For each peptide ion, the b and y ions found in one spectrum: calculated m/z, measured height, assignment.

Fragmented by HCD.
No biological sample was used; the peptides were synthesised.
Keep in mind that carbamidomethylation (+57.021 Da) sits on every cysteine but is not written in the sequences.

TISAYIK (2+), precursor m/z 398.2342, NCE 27
[147.113,0.060] [y1]
[215.139,0.140] [b2]
[260.197,0.120] [y2]
[423.260,0.070] [y3]
[494.297,0.040] [y4]
[581.329,1.000] [y5]
[694.413,0.050] [y6]

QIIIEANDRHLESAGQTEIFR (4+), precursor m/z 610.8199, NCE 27
[175.119,0.130] [y1]
[218.139,0.020] [y3(2+)]
[242.150,0.150] [b2]
[322.187,0.300] [y2]
[333.184,0.110] [y5(2+)]
[355.234,0.040] [b3]
[397.214,0.030] [y6(2+)]
[435.271,0.630] [y3]
[549.953,0.250] [b15(3+)]
[564.314,0.640] [y4]
[595.817,0.040] [b10(2+)]
[615.306,0.050] [y16(3+)]
[658.321,0.060] [y17(3+)]
[665.362,1.000] [y5]
[696.015,0.180] [y18(3+)]
[716.881,0.050] [b12(2+)]
[733.710,0.410] [y19(3+)]
[760.397,0.030] [b13(2+)]
[771.405,0.040] [y20(3+)]
[772.402,0.030] [y13(2+)]
[793.420,0.130] [y6]
[795.915,0.030] [b14(2+)]
[824.426,0.310] [b15(2+)]
[850.442,0.250] [y7]
[888.455,0.100] [b16(2+)]
[921.479,0.140] [y8]
[922.456,0.110] [y16(2+)]
[938.979,0.020] [b17(2+)]
[986.977,0.190] [y17(2+)]
[1008.511,0.140] [y9]
[1043.519,0.050] [y18(2+)]
[1137.553,0.020] [y10]

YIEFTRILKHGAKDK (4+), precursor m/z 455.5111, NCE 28
[147.113,0.100] [y1]
[262.140,0.030] [y2]
[277.155,0.080] [b2]
[328.180,0.210] [y6(2+)]
[392.227,0.010] [y7(2+)]
[422.926,0.010] [y11(3+)]
[461.272,0.020] [y4]
[471.949,0.110] [y12(3+)]
[505.311,0.030] [y9(2+)]
[514.963,1.000] [y13(3+)]
[518.293,0.120] [y5]
[552.658,0.460] [y14(3+)]
[633.886,0.050] [y11(2+)]
[655.352,0.060] [y6]
[707.420,0.060] [y12(2+)]
[771.941,0.050] [y13(2+)]
[783.447,0.010] [y7]

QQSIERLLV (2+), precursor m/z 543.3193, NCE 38
[118.086,0.090] [y1]
[231.170,0.060] [y2]
[257.124,0.040] [b2]
[428.238,0.010] [b7(2+)]
[484.780,0.180] [b8(2+)]
[500.355,0.170] [y4]
[629.398,0.390] [y5]
[742.482,0.210] [y6]
[829.514,1.000] [y7]
[855.468,0.020] [b7]
[957.573,0.090] [y8]